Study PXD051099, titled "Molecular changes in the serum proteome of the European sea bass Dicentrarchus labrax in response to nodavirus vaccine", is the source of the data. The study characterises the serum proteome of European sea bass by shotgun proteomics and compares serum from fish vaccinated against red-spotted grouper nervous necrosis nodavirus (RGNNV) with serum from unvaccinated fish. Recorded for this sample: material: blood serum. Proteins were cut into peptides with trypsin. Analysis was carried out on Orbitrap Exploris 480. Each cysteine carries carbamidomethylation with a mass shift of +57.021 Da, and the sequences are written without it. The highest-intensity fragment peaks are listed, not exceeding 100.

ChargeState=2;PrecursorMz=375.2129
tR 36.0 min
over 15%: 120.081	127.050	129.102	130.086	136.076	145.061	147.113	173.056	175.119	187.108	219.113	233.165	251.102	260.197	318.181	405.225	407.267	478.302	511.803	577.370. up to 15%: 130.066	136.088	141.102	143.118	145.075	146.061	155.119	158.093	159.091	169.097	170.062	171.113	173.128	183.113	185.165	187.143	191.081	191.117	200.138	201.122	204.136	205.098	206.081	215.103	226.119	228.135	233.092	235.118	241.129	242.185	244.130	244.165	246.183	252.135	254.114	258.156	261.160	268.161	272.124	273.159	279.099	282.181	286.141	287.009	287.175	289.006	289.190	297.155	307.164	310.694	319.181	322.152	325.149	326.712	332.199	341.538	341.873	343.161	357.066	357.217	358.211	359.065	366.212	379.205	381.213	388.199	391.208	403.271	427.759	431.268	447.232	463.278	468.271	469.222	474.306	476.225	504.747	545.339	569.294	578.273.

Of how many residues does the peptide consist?
Peptide length = 7 residues.

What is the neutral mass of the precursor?
It is 748.411 Da, since (m/z − 1.00728) × 2 gives that value.

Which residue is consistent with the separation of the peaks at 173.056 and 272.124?
With a residue mass of 99.068, valine (V) matches the gap of 99.068.

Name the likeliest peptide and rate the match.
GDVAFIK (confidence 95%)

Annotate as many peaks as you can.
y4 478.30, y1 147.11, immonium F 120.08, y2 260.20, y5 577.37, y1-H2O 129.10, y3 407.27, a2 145.06, b2 173.06, y1-NH3 130.09, internal DV-CO 187.11, internal VAF 318.18, internal AF 219.11, internal FI-CO 233.17, internal VA 171.11, b3 272.12, internal VA-CO 143.12, internal AF-CO 191.12, y2-H2O 242.19, internal DV 215.10, internal FI 261.16, internal AFI 332.20, y5^2+ 289.19, b4-H2O 325.15, b3-H2O 254.11, a3 244.13, b4 343.16, internal VAFI 431.27, internal DVA 286.14

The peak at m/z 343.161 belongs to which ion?
Peak at m/z 343.161, assigned b4: the first 4 residues (GDVA), charge 1+.

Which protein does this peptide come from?
Serotransferrin (A0A8C4EL87), residues 568 to 574 (shared; other genes: 6).

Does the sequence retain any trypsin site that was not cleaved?
Count: 0.

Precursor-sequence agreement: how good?
The m/z calculates to 375.2132, so the error is -0.9 ppm.